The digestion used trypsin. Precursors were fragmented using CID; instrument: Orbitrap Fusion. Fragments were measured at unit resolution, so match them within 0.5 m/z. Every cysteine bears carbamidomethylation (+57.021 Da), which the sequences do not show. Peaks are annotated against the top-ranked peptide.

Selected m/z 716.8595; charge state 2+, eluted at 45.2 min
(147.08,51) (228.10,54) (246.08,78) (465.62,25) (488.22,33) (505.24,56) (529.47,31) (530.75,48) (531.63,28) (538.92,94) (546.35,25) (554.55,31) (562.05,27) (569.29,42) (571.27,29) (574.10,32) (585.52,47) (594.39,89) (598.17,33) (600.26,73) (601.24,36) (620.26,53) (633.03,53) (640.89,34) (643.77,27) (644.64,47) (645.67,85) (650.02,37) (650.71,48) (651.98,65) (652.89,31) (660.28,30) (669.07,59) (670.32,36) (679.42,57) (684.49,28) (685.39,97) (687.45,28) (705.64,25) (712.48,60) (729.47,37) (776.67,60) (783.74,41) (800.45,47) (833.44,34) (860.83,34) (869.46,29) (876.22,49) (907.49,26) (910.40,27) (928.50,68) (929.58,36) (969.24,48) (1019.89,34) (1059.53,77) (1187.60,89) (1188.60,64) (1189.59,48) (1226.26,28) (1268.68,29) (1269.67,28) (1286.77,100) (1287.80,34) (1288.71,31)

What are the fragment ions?
147.08	y1
246.08	y2
505.24	y4
833.44	y7
600.26	b5
687.45	b6
800.45	b7
928.50	b8
1059.53	b9
1187.60	b10
1286.77	b11
643.77	b11^2
228.10	y2-18
910.40	b8-18
1268.68	b11-18
601.24	b5 13C
929.58	b8 13C
1188.60	b10 13C
1269.67	b11-18 13C
1287.80	b11 13C

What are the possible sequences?
VNKEESLQMQVQ (99%)

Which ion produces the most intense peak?
Assignment for m/z 1286.77: b11, i.e. the first 11 residues (VNKEESLQMQV), charge 1+.

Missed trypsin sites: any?
The number of missed sites is 1: after K3.

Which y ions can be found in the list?
y1, y2, y4 and y7.

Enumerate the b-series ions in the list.
b5, b6, b7, b8, b9, b10 and b11.